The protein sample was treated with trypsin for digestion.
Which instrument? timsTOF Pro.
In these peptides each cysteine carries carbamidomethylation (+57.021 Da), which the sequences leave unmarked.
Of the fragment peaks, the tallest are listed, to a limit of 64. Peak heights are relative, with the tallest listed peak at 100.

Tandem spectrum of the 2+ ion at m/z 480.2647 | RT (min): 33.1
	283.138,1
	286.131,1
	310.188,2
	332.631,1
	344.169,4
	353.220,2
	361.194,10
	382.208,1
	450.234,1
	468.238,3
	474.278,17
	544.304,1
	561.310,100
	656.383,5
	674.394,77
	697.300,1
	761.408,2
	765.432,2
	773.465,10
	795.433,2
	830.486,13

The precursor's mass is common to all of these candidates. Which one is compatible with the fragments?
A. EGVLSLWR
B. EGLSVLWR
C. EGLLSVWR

Option A. How many b and y ions does each candidate match? 6 for A, 4 for B and 3 for C.

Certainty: 0.99
Assigned peaks: 344.169 [y2-NH3], 361.194 [y2], 468.238 [b5-H2O], 474.278 [y3], 561.310 [y4], 656.383 [y5-H2O], 674.394 [y5], 773.465 [y6], 830.486 [y7]